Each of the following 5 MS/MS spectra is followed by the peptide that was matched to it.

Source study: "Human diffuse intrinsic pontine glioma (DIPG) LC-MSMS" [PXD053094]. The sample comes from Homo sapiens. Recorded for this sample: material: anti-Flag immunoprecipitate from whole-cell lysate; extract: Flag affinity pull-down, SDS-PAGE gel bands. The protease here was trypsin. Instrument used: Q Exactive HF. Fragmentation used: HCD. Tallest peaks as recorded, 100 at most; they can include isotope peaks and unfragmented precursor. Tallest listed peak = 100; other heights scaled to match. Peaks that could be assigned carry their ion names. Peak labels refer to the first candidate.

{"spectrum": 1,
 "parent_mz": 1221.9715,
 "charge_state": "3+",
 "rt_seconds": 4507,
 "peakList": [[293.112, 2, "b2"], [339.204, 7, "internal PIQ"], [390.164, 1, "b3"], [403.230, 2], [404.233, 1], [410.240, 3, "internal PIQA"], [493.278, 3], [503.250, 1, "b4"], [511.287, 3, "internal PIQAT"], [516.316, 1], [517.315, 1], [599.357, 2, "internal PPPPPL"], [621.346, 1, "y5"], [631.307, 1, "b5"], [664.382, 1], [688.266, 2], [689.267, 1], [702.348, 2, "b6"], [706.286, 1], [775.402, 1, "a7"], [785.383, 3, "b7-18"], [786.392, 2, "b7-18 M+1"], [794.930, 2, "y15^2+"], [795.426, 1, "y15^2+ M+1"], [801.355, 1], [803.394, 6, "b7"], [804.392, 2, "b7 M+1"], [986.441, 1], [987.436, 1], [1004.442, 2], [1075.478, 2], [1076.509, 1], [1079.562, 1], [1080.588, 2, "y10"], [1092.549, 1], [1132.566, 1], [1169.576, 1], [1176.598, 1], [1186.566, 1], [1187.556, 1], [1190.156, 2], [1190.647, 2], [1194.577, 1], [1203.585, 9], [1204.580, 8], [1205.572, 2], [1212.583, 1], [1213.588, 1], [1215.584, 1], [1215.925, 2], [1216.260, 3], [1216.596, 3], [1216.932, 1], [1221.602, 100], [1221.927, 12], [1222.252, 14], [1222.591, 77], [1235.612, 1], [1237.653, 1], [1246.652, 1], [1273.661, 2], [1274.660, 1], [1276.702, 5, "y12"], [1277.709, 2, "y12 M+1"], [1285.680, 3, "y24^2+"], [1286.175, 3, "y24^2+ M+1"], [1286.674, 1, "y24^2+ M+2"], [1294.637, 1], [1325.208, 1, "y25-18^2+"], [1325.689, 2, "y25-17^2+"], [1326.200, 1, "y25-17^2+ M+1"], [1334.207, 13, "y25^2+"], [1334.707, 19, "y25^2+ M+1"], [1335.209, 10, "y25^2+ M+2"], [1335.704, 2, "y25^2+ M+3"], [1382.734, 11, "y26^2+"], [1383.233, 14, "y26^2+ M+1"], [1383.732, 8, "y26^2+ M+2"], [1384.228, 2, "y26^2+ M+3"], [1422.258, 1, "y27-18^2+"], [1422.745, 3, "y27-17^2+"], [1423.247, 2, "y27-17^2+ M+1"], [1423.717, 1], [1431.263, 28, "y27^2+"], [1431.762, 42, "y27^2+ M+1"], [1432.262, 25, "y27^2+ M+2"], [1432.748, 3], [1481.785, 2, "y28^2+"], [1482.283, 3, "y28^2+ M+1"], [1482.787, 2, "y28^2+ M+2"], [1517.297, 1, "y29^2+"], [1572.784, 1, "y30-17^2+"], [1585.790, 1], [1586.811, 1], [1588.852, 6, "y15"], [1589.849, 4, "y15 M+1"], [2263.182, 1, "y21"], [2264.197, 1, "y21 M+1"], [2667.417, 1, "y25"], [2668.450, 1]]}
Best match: YEPIQATPPPPPLPSQYAQPSQPVTSASLHIHSK, 99%
Mods: none
Precursor error: +5.3 ppm
Cleavages seen: 14 of 33
From protein: Tight junction protein 1 (TJP1, Q07157)
Protein's organism: Homo sapiens
Order taken from the database: Y1-E2, P11-L13, P14-Q19, P20-Q22, P23-V24, T25-L29, H30-K34

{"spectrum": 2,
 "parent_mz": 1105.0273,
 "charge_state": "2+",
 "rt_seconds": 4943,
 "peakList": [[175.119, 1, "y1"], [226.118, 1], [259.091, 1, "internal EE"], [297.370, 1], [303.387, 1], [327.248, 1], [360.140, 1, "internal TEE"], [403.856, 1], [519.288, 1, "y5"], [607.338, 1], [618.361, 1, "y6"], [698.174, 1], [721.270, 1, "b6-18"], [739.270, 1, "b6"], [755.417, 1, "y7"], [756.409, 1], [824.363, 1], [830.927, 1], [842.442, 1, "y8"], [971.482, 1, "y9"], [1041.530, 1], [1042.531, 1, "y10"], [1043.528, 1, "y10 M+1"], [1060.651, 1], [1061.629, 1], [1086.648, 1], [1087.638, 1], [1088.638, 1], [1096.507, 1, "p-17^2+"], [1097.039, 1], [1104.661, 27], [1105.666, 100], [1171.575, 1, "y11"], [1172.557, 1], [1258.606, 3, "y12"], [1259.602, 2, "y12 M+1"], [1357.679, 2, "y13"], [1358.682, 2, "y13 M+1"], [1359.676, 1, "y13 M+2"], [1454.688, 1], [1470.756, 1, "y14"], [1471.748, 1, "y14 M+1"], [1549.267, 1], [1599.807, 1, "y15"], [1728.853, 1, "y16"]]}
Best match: ESYTEEIVSEAESHVSGISR, 99%
Mods: none
Precursor error: +9.9 ppm
Cleavages seen: 13 of 19
From protein: Deoxynucleotidyltransferase terminal-interacting protein 2 (DNTTIP2, Q5QJE6)
Protein's organism: Homo sapiens
Order taken from the database: E1-T4, S16-S19

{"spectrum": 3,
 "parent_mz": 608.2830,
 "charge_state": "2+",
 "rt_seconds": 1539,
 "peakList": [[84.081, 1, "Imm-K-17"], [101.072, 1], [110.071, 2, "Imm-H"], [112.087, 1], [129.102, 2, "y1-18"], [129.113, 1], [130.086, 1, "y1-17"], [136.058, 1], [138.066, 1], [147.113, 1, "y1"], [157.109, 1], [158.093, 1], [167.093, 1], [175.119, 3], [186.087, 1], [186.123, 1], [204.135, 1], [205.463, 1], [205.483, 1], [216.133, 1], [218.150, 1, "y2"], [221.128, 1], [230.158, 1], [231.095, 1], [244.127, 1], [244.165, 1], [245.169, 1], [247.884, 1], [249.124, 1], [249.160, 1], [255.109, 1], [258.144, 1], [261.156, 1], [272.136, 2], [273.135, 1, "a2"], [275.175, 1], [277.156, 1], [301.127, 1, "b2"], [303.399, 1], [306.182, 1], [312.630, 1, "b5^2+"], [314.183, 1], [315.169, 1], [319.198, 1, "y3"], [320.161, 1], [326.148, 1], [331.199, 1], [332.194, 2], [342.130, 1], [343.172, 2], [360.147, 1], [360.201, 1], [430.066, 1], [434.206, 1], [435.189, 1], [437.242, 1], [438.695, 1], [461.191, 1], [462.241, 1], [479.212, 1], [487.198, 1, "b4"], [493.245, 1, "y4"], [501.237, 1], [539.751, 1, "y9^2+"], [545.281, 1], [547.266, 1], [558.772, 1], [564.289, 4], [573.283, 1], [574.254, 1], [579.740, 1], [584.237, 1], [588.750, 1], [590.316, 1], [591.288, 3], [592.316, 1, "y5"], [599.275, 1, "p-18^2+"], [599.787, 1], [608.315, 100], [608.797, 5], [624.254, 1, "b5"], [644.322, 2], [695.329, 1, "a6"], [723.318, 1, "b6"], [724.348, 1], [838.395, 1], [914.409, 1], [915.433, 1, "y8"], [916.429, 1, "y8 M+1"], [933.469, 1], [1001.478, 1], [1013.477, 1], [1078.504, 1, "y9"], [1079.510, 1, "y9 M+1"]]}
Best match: HYGEHVC[Propionamide]TAK, 99%
Mods: propionamide on C7
Precursor error: +1.0 ppm
Cleavages seen: 8 of 9
From protein: Myb-binding protein 1A (MYBBP1A, Q9BQG0)
Protein's organism: Homo sapiens
Order taken from the database: G3-E4

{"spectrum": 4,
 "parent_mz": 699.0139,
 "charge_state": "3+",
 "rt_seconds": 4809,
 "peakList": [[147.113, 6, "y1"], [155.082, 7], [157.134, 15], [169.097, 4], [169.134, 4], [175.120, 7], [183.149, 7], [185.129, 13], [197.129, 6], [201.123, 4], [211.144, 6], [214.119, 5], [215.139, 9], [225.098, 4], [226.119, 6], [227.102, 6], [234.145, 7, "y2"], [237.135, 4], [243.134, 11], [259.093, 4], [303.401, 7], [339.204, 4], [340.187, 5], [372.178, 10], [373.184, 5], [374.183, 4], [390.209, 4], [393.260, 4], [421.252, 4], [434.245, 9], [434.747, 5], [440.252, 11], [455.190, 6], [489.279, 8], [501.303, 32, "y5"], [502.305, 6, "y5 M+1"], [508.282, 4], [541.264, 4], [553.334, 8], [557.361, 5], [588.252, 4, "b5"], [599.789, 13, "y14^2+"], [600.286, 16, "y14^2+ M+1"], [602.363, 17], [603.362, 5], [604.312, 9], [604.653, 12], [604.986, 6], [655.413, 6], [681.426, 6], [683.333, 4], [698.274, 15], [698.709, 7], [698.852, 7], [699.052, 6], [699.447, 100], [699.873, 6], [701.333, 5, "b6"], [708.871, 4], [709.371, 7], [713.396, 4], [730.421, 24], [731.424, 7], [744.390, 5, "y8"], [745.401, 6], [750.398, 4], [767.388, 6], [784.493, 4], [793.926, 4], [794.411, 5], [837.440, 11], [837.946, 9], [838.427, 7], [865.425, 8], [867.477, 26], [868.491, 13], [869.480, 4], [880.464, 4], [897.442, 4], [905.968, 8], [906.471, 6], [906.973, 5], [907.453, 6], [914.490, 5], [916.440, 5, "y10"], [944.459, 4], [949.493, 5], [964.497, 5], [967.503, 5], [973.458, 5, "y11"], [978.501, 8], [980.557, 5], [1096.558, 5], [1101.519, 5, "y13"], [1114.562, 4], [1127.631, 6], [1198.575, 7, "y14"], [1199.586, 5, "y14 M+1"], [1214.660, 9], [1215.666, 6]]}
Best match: ESELELPVPGAGGDGADPGLSK, 99%
Mods: none
Precursor error: +3.9 ppm
Cleavages seen: 10 of 21
From protein: Isoform 6 of RNA binding protein fox-1 homolog 2 (RBFOX2, O43251-6)
Protein's organism: Homo sapiens
Order taken from the database: E1-E5, P7-V8, G10-A11, G13-D14, G15-D17, P18-L20

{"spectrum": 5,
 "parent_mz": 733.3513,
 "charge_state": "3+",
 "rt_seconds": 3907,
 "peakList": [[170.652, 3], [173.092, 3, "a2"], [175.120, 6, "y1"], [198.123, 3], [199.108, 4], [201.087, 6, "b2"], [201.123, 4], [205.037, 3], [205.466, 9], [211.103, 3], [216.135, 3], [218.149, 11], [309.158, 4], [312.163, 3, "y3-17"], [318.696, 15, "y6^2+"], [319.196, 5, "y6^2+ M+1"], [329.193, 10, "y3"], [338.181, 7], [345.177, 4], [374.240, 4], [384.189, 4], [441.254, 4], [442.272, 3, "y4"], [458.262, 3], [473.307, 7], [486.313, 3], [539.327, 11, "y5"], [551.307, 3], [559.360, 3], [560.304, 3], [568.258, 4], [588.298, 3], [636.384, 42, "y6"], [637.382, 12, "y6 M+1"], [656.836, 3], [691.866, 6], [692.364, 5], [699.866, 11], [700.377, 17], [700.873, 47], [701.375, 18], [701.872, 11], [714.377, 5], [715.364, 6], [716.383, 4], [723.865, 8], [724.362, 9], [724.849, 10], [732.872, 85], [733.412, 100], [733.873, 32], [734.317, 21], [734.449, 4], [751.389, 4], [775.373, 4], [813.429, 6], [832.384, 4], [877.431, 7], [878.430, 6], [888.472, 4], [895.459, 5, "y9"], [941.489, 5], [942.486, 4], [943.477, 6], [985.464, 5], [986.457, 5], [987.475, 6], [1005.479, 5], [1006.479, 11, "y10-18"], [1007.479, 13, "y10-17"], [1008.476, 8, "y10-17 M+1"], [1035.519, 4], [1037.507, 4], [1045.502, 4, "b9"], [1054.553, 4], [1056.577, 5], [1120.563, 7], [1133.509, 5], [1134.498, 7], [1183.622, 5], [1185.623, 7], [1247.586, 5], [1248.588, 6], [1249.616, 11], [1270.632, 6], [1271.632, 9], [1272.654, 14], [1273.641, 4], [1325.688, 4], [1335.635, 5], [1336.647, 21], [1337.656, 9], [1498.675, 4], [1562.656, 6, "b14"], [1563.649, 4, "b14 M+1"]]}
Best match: AEALM[Oxidation]RELDEEGSDPPLPGR, 90%
Mods: oxidation on M5
Precursor error: -0.0 ppm
Cleavages seen: 8 of 19
From protein: Protein cholesin (CHLSN, Q9BRJ6)
Protein's organism: Homo sapiens
Order taken from the database: A1-E2, A3-D9, G12-D14, P18-G19